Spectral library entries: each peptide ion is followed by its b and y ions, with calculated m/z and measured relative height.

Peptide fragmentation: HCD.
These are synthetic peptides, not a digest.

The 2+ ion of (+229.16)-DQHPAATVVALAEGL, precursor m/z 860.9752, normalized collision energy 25
318.166 = 10 = y(3) / 345.197 = 20 = b(1) / 389.203 = 20 = y(4) / 475.748 = 80 = b(7)++ / 502.287 = 30 = y(5) /
525.282 = 180 = b(8)++ / 573.324 = 20 = y(6) / 574.817 = 370 = b(9)++ / 610.335 = 1000 = b(10)++ / 666.877 = 380 = b(11)++ /
702.396 = 240 = b(12)++ / 766.917 = 210 = b(13)++ / 778.405 = 10 = b(5) / 795.428 = 100 = b(14)++ / 849.442 = 20 = b(6) /
950.489 = 10 = b(7) / 1049.558 = 30 = b(8) / 1148.626 = 50 = b(9) / 1219.663 = 40 = b(10) / 1332.747 = 20 = b(11) /
1403.784 = 10 = b(12)

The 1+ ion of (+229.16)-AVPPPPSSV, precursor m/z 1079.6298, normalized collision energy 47
118.086 = 20 = y(1) / 205.118 = 90 = y(2) / 292.150 = 50 = y(3) / 301.207 = 1000 = b(1) / 389.203 = 290 = y(4) /
400.276 = 230 = b(2) / 486.256 = 580 = y(5) / 497.328 = 20 = b(3) / 583.309 = 60 = y(6)

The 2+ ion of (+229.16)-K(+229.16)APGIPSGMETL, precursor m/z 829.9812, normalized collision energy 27
132.102 = 30 = y(1) / 233.150 = 90 = y(2) / 362.192 = 20 = y(3) / 511.842 = 40 = b(6)++ / 555.358 = 120 = b(7)++ /
583.869 = 210 = b(8)++ / 587.428 = 160 = b(1) / 637.286 = 10 = y(6) / 649.389 = 340 = b(9)++ / 658.465 = 240 = b(2) /
713.910 = 1000 = b(10)++ / 734.339 = 570 = y(7) / 764.434 = 670 = b(11)++ / 812.539 = 80 = b(4) / 847.423 = 10 = y(8) /
925.624 = 660 = b(5) / 1001.497 = 90 = y(10) / 1072.534 = 30 = y(11) / 1109.708 = 30 = b(7) / 1166.730 = 20 = b(8) /
1297.770 = 40 = b(9) / 1426.813 = 30 = b(10)

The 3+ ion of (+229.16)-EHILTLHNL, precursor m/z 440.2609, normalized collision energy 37
132.102 = 30 = y(1) / 246.145 = 30 = y(2) / 248.639 = 150 = b(2)++ / 305.182 = 90 = b(3)++ / 359.213 = 450 = b(1) /
361.724 = 80 = b(4)++ / 383.204 = 130 = y(3) / 412.247 = 100 = b(5)++ / 468.789 = 10 = b(6)++ / 496.272 = 1000 = b(2) /
597.336 = 40 = y(5) / 609.356 = 180 = b(3) / 710.420 = 20 = y(6) / 722.440 = 60 = b(4) / 823.504 = 70 = y(7) /
936.572 = 20 = b(6)